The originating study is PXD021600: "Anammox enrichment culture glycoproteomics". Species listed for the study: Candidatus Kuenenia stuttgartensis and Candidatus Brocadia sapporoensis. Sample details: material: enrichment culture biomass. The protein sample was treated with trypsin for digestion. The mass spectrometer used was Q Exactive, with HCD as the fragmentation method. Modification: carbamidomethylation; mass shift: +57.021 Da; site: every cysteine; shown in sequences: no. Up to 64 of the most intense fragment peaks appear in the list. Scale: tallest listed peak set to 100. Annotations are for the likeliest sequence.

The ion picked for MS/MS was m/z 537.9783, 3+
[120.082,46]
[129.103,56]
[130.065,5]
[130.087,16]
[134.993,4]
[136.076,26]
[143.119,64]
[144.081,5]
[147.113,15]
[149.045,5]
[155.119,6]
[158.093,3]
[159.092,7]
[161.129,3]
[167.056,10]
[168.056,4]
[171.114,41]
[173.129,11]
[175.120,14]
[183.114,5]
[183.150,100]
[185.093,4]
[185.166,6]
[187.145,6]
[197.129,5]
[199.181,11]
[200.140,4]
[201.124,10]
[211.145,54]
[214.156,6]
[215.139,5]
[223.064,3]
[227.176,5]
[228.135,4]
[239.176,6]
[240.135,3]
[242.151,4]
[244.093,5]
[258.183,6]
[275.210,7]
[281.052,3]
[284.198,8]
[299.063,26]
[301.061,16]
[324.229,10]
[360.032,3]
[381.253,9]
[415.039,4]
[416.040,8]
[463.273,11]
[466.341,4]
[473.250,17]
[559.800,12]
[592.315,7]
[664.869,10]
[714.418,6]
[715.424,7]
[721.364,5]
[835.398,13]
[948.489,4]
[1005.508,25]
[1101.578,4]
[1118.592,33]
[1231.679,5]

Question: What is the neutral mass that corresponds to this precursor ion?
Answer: Applying (m/z − 1.00728) × 3 yields 1610.913 Da.

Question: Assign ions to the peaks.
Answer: y1 +K = 147.11, y2 +K = 275.21, y4 +GM = 463.27, y5 +E = 592.32, y6 +E = 721.36, y7 +N = 835.40, y8 +L = 948.49, y9 +G = 1005.51, y10 +L = 1118.59, y10++ = 559.80, y11 +I = 1231.68, y12++ +P = 664.87, b2 +GL = 171.11, b3 +L = 284.20, b4 +P = 381.25, y1-H2O = 129.10, y1-NH3 = 130.09, y2-NH3 = 258.18, a2 = 143.12, int. LLP = 324.23

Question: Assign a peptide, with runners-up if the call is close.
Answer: GLLPILGLNEEGMKK
Estimated probability: 0.99